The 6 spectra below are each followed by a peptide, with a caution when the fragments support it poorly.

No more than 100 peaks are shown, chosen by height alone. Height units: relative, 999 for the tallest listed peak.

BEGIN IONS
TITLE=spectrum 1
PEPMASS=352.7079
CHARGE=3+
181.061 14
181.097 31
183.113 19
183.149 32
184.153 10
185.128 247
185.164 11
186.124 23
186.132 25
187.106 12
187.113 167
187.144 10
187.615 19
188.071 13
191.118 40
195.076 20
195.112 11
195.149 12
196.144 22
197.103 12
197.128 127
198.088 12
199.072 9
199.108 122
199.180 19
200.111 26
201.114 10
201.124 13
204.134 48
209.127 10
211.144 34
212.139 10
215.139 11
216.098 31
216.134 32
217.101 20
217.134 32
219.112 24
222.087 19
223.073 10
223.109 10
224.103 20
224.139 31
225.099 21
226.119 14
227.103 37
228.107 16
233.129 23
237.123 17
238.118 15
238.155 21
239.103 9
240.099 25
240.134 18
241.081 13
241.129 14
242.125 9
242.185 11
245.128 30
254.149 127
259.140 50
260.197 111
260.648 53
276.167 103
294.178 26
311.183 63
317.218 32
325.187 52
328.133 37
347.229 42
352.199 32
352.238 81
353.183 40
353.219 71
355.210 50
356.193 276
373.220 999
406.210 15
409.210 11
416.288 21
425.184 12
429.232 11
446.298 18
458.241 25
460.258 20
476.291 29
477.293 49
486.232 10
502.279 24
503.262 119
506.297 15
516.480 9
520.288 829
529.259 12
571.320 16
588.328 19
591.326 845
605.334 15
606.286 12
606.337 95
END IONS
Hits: not identified
Neutral mass: 1055.102 Da

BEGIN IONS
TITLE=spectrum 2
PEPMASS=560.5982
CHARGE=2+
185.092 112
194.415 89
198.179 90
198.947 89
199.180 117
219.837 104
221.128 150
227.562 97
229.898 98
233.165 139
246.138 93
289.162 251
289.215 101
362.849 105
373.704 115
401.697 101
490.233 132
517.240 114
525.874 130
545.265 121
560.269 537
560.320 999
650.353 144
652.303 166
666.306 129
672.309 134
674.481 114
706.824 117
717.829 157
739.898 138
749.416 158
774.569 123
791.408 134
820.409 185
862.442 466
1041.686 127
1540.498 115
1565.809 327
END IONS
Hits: none found
Neutral mass: 1119.182 Da

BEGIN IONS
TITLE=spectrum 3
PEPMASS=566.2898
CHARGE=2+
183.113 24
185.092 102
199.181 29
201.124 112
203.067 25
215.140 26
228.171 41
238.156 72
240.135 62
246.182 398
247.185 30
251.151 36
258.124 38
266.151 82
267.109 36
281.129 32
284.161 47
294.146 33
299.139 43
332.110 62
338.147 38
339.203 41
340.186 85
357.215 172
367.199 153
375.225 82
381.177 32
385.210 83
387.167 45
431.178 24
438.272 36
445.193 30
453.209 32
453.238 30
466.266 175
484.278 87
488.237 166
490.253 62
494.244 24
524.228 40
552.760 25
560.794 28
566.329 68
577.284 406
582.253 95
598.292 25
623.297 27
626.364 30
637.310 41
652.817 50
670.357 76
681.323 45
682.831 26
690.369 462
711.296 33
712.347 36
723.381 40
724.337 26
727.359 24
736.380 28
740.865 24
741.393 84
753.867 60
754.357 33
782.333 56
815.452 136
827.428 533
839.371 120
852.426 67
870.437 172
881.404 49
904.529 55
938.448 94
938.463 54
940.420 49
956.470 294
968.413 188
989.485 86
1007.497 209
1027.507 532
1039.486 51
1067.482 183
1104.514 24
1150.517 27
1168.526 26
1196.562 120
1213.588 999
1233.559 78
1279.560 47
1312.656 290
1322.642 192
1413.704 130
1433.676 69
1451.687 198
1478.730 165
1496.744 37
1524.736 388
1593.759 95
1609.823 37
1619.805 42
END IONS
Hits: no reliable match
Neutral mass: 1130.565 Da

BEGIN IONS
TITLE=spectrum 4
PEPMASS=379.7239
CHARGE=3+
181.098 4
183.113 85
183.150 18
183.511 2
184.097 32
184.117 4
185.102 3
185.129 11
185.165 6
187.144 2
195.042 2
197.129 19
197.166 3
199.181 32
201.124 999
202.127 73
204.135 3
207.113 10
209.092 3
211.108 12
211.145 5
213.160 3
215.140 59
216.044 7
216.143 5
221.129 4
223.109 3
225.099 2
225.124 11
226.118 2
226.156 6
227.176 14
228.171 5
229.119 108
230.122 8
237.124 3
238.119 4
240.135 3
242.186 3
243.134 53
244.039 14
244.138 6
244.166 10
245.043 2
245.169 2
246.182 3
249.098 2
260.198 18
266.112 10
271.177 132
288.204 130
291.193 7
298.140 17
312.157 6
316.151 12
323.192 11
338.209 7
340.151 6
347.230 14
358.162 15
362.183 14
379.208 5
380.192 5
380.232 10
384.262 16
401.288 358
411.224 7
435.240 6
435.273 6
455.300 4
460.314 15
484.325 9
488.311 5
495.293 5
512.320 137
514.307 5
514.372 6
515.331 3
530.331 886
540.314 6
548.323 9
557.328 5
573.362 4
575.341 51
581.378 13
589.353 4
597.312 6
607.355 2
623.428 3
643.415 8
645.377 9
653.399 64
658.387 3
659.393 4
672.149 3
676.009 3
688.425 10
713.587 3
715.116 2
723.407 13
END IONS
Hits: unidentified
Neutral mass: 1136.150 Da

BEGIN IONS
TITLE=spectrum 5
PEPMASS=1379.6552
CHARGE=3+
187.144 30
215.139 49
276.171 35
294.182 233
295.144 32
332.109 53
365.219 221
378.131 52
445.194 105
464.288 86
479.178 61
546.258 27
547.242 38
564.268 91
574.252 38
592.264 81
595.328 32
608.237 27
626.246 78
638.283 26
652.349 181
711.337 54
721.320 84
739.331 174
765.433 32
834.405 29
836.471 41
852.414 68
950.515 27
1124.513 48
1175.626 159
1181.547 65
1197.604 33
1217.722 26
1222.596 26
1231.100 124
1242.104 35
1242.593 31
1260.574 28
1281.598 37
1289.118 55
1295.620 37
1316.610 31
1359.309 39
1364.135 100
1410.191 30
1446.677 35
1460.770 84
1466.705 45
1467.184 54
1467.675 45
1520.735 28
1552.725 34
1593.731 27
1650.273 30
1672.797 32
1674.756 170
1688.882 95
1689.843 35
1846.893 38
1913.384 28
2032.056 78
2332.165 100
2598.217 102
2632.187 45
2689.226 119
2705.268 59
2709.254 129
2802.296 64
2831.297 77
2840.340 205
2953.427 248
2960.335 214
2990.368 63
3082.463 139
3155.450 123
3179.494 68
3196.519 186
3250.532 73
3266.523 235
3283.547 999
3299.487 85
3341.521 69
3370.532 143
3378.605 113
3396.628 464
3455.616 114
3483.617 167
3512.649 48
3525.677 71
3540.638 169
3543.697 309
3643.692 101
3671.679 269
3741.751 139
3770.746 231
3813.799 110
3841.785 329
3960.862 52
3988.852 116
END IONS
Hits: unknown
Neutral mass: 4135.944 Da

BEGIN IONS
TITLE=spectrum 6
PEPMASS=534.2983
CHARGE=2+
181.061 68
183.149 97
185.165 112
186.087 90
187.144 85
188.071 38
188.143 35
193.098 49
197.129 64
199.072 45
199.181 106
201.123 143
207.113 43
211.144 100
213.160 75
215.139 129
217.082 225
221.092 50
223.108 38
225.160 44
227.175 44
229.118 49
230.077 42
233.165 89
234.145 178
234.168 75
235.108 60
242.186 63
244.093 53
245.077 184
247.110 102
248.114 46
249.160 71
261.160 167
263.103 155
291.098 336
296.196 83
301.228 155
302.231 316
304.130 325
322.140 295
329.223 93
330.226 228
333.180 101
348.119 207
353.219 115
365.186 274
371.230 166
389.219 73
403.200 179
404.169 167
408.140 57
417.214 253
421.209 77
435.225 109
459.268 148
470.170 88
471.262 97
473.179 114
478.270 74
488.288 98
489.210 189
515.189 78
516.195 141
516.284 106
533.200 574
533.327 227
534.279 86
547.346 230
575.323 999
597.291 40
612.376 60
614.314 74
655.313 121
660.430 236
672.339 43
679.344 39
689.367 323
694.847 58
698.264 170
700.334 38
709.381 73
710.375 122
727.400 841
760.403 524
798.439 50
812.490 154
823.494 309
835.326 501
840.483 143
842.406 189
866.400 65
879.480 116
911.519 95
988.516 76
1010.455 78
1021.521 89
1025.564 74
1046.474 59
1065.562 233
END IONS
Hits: unidentified
Neutral mass: 1066.582 Da

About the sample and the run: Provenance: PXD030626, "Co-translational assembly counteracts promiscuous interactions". organism=Saccharomyces cerevisiae. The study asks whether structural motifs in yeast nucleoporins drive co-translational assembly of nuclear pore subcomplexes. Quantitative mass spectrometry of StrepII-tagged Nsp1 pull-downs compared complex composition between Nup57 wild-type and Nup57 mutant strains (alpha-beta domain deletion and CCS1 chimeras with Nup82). The protein sample was treated with trypsin for digestion. For these measurements the instrument was Orbitrap Fusion Lumos. Multiply charged fragments may be listed at their singly charged m/z, since the data were charge-deconvoluted.